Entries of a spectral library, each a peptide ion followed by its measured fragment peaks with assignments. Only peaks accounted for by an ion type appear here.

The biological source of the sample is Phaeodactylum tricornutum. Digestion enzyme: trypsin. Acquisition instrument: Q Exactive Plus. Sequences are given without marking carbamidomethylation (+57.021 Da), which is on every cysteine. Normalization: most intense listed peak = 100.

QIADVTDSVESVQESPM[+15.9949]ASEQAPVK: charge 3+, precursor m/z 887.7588
- 1400.641; 20 [y13-NH3]
- 1289.591; 24 [y12]
- 1225.597; 29 [y12-CH4SO]
- 1160.554; 59 [y11]
- 1127.517; 27 [b11-H2O]
- 1096.558; 35 [y11-CH4SO]
- 1073.526; 100 [y10]
- 1009.529; 74 [y10-CH4SO]
- 911.441; 28 [b9-H2O]
- 830.390; 27 [b8]
- 829.438; 40 [y8]
- 812.377; 44 [b8-H2O]
- 758.398; 29 [y7]
- 725.336; 20 [b7-H2O]
- 700.326; 21 [y13-H2O(2+)]
- 671.368; 20 [y6]
- 611.305; 11 [b6-NH3]
- 537.267; 68 [y10(2+)]
- 527.280; 21 [b5]
- 414.270; 27 [y4]
- 411.182; 34 [b4-NH3]
- 343.233; 82 [y3]
- 315.164; 12 [internal SVQ]
- 258.106; 52 [internal QE]
- 245.094; 26 [internal PM[+15.9949]]
- 242.148; 27 [b2]
- 240.097; 19 [internal QE-H2O]
- 230.113; 12 [internal QE-CO]
- 228.134; 27 [internal VQ]
- 214.154; 37 [a2]
- 201.122; 21 [internal VT]
- 200.102; 11 [internal QA]
- 197.128; 36 [internal PV]
- 187.107; 24 [internal SV]
- 187.071; 69 [internal AD]
Certainty: very high, 99%